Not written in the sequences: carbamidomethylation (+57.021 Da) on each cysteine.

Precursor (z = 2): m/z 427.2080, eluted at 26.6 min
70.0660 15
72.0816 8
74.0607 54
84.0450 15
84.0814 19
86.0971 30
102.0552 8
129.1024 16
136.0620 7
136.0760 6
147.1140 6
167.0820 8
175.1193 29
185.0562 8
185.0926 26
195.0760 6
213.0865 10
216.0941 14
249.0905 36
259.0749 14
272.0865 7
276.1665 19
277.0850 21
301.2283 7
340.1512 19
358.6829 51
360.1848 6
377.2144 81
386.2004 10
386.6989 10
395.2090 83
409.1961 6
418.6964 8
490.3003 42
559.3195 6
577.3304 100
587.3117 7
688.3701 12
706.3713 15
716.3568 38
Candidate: M(+15.99)ESITTR (0.99)
Calculated mass: 852.4011 Da | Precursor mass error: +0.4 ppm | Share of listed intensity explained: 65% | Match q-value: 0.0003 | Source protein: Putative nitroreductase family protein (PBR_1659, D8DVQ1) | Protein positions: 1-7 | Order taken from the database: none
Assigned peaks:
74.0607  imm. T
84.0450  imm. E-H2O
86.0971  imm. L/I
102.0552  imm. E
175.1193  y1
213.0865  b2-CH4SO
249.0905  a2
259.0749  b2-H2O
276.1665  y2
277.0850  b2
360.1848  y3-NH3
377.2144  y3
395.2090  precursor-CH4SO++
418.6964  precursor-NH3++
490.3003  y4
559.3195  y5-H2O
577.3304  y5
706.3713  y6

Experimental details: The sample was obtained from Segatella baroniae B14. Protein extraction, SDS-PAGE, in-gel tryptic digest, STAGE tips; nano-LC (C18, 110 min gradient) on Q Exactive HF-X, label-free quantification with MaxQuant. The protease used was trypsin. Fragmentation was done with HCD.